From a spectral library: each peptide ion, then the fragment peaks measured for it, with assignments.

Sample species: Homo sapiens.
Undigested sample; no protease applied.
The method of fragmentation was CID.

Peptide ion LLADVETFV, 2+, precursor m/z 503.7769
299.061 = 100
281.051 = 81
889.470 = 52 b8
518.297 = 48
415.036 = 44
488.271 = 43
641.350 = 40 b6
512.307 = 32 b5
178.255 = 27
366.202 = 27 y3
888.482 = 21
759.440 = 19
178.245 = 16
375.188 = 16
631.381 = 15
265.154 = 11 y2
359.028 = 11
229.118 = 10
742.398 = 10 b7
151.125 = 10
436.231 = 10
221.084 = 9
554.266 = 9
708.356 = 9
452.286 = 8
341.018 = 8
477.234 = 7 y4-H2O
445.237 = 7
288.029 = 6
360.155 = 6
249.123 = 6
447.224 = 5
247.128 = 5
239.095 = 5
413.238 = 5 b4
594.312 = 5 y5
480.781 = 5
480.282 = 5
298.211 = 4 b3
871.455 = 4 b8-H2O
355.234 = 4
431.229 = 4
459.223 = 4
151.132 = 3
283.029 = 2
376.081 = 2
281.033 = 2
227.175 = 2 b2
459.280 = 2
875.455 = 2 y8-H2O
651.333 = 2
415.252 = 2
604.309 = 2
874.461 = 2
470.261 = 2
357.176 = 2
821.440 = 1
242.150 = 1
831.427 = 1
221.139 = 1
342.143 = 1
265.017 = 1
493.945 = 1
399.224 = 1 int LADV
Probability correct: 99%

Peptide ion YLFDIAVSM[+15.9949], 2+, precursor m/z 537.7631
471.775 = 100
423.191 = 55 y4
652.334 = 53 b5
822.440 = 41 b7
520.139 = 40
178.250 = 40
505.106 = 32
253.085 = 29 y2
504.108 = 29
723.371 = 24 b6
352.153 = 19 y3
845.487 = 15
299.061 = 14
151.127 = 13
288.203 = 13
401.287 = 12
281.051 = 12
786.441 = 11
457.778 = 10
673.359 = 9
301.059 = 9
514.371 = 8
516.242 = 8
728.399 = 8
520.071 = 8
283.047 = 8
889.516 = 8
491.384 = 8
445.262 = 8
560.272 = 7
944.564 = 7
742.479 = 6
942.543 = 5
829.460 = 5
347.193 = 4
415.233 = 4
473.372 = 3
514.323 = 3
463.777 = 2
439.775 = 2
166.053 = 2 y1
332.163 = 2
515.235 = 2
481.784 = 2
231.171 = 2
519.140 = 2
277.154 = 2 b2
505.243 = 2
486.738 = 1
519.081 = 1
417.034 = 1
573.705 = 1
519.292 = 1
251.801 = 1
405.179 = 1 y4-H2O
423.242 = 1
481.716 = 1
447.188 = 1
746.413 = 1
502.056 = 1
651.306 = 1 y6
425.084 = 1
759.968 = 1
618.090 = 1
Probability correct: 99%

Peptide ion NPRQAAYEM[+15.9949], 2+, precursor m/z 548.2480
801.400 = 100 b7
178.252 = 85
638.336 = 71 b6
930.443 = 65 b8
458.159 = 58 y3
567.299 = 41 b5
277.085 = 38 y2-H2O
529.196 = 29 y4
295.095 = 29 y2
516.296 = 26
151.124 = 15
565.742 = 14
259.074 = 13
529.722 = 13
166.053 = 12 y1
530.206 = 11
491.225 = 11 y8^2
350.193 = 11 b3-H2O
151.132 = 10
815.358 = 10
498.761 = 9
496.261 = 8 b4
465.724 = 7 b8^2
728.293 = 7 y6
516.249 = 7 p-CH4SO^2
600.232 = 7 y5
195.076 = 7 b2-NH3
583.752 = 4
891.479 = 4
566.755 = 4
440.149 = 4 y3-H2O
507.289 = 4
784.372 = 4 b7-NH3
213.087 = 3
508.722 = 3
621.310 = 3 b6-NH3
511.789 = 3
368.203 = 3 b3
526.206 = 3
280.096 = 3
529.837 = 3
511.186 = 3 y4-H2O
489.760 = 3
680.198 = 2
814.364 = 2
884.388 = 2 y7
876.901 = 2
539.415 = 2
466.764 = 2
530.802 = 2
511.721 = 2
482.220 = 2 y8-H2O^2
202.332 = 2
331.355 = 2
310.612 = 2
457.217 = 2
178.959 = 2
147.686 = 1
Probability correct: 99%